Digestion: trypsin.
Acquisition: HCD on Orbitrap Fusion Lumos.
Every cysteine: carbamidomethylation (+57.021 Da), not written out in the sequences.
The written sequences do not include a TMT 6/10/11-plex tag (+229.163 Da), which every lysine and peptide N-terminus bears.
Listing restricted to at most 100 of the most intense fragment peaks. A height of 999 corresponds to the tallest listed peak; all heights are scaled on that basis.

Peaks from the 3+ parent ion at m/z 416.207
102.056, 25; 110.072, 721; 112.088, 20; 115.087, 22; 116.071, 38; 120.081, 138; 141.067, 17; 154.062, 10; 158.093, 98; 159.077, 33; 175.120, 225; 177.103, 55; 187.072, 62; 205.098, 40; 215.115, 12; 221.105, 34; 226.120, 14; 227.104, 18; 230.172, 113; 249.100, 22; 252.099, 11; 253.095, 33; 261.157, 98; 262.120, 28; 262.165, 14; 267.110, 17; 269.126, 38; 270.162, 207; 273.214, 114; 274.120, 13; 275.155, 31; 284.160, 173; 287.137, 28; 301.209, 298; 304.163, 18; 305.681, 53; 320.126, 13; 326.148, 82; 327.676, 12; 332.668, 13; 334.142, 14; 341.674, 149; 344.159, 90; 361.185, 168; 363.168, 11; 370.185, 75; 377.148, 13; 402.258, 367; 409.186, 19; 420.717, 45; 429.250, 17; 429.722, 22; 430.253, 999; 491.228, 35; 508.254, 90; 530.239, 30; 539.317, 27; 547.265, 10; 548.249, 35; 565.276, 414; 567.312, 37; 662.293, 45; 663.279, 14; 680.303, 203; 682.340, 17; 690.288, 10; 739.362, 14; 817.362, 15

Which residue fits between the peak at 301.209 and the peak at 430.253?
They sit 129.044 apart, and that matches glutamate (E) (residue mass 129.043).

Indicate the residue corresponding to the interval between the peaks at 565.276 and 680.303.
With a residue mass of 115.027, aspartate (D) matches the gap of 115.027.

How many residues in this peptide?
9 residues in total.

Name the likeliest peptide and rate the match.
AEHDGFGER
How sure: 0.99
Close rivals: none

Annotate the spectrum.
{"y1": 175.120, "y2": 304.163, "y3": 361.185, "y4": 508.254, "y5": 565.276, "y6": 680.303, "y7": 817.362, "y7 2+": 409.186, "b1": 301.209, "b2": 430.253, "b3": 567.312, "b3 2+": 284.160, "b4": 682.340, "b4 2+": 341.674, "b5": 739.362, "b5 2+": 370.185, "y1-NH3": 158.093, "y2-NH3": 287.137, "y3-NH3": 344.159, "y4-NH3": 491.228, "y5-H2O": 547.265, "y5-NH3": 548.249, "y6-H2O": 662.293, "y6-NH3": 663.279, "b3-H2O 2+": 275.155, "b4-H2O 2+": 332.668, "a1": 273.214, "a2": 402.258, "a3": 539.317, "int(GE-CO)": 159.077, "int(GF-CO)": 177.103, "int(GE)": 187.072, "int(GF)": 205.098, "int(EH-H2O)": 249.100, "int(HD)": 253.095, "int(GFG)": 262.120, "int(EH)": 267.110, "int(DGF)": 320.126, "int(FGE)": 334.142, "int(DGFG)": 377.148, "E immonium": 102.056, "H immonium": 110.072, "R-NH3 immonium": 112.088, "F immonium": 120.081, "intact tag": 230.172}

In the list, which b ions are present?
b1, b2, b3, b4 and b5.

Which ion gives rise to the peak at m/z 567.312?
The peak at m/z 567.312 is the ion b3, which here means the first 3 residues (AEH), charge 1+.